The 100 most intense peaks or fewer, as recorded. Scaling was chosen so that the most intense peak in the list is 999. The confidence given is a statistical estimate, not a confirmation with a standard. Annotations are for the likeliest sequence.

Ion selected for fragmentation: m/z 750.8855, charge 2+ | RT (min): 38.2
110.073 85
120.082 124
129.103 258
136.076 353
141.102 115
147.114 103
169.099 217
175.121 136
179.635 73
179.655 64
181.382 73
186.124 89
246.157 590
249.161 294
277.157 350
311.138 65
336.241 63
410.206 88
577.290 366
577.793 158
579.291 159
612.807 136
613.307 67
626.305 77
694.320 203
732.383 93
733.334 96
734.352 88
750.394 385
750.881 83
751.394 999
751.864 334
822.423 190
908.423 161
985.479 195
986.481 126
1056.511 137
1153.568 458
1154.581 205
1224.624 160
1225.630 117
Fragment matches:
- F immonium, 120.082
- Y immonium, 136.076
- internal AP-CO, 141.102
- internal AP, 169.099
- y1, 175.121
- y2, 246.157
- a2, 249.161
- b2, 277.157
- y10++, 577.290
- y10++ iso1, 577.793
- y5, 579.291
- y11++, 612.807
- y11++ iso1, 613.307
- y6, 694.320
- parent++, 750.881
- y7, 822.423
- y8, 985.479
- y8 iso1, 986.481
- y9, 1056.511
- y10, 1153.568
- y10 iso1, 1154.581
- y11, 1224.624
- y11 iso1, 1225.630
First choice: YLAPAYKDFADAR
ID confidence: probable, 90%
Monoisotopic mass: 1499.7409 Da
Mass error: +10.4 ppm
Matched intensity: 61%
Bonds covered: 9 of 12
Protein match: ATP synthase subunit 4, mitochondrial (ATP4, P05626)
Protein's organism: Saccharomyces cerevisiae
Observed mass: 1499.756 Da
Order not fixed by the main ion series: Y1-L2, F9-D11

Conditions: Organism of origin: Saccharomyces cerevisiae. The sample: material: mitochondria; genotype: fmp40 deletion; method: Orbitrap Exploris 480, DDA positive mode. The proteins underwent trypsin digestion. Fragmentation | HCD.